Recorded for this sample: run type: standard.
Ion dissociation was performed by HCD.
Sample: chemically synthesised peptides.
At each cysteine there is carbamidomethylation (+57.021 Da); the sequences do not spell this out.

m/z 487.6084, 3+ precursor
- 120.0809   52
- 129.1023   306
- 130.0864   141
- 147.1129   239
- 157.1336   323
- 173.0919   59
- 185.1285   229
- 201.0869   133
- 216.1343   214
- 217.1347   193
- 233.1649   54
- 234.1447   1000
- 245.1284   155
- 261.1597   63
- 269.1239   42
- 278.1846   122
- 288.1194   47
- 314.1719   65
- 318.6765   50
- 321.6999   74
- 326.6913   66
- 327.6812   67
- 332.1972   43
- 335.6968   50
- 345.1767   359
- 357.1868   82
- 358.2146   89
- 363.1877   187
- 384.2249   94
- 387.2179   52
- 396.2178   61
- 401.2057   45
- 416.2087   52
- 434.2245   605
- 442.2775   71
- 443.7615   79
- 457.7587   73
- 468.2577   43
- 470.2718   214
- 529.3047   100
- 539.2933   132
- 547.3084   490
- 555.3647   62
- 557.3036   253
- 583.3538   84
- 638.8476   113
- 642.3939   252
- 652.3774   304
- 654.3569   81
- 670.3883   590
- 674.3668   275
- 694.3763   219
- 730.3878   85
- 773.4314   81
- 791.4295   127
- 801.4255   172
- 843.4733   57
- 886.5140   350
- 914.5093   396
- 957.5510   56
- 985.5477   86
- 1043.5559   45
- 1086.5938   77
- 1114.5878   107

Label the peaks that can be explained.
immonium F (120.08), y1-H2O (129.10), y1-NH3 (130.09), y1 (147.11), a2 (157.13), y3-H2O^2+ (173.09), b2 (185.13), AE internal (201.09), y2-H2O (216.13), PF-CO internal (217.13), FL-CO internal (233.16), y2 (234.14), PF internal (245.13), FL internal (261.16), AES internal (288.12), b3 (314.17), b6-H2O^2+ (326.69), FLA internal (332.20), b6^2+ (335.70), y3-H2O (345.18), AER internal (357.19), PFL internal (358.21), y3 (363.19), b7^2+ (384.22), y7^2+ (396.22), LAES internal (401.21), y4 (434.22), a4 (442.28), b8^2+ (457.76), b4 (470.27), y5 (547.31), a5 (555.36), b5 (583.35), y11^2+ (638.85), a6 (642.39), b6-H2O (652.38), b6 (670.39), y12^2+ (674.37), y6 (694.38), y7 (791.43), a8 (886.51), b8 (914.51)

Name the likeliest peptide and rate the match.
{"LAERLSPFLAESK": "near certain"}

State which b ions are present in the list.
b2, b3, b4, b5, b6, b7 and b8.

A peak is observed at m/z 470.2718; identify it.
Peak at m/z 470.2718, assigned b4: the first 4 residues (LAER), charge 1+.

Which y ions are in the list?
y1, y2, y3, y4, y5, y6, y7, y11 and y12.

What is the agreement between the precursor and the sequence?
The error is -0.1 ppm relative to the theoretical m/z of 487.6084.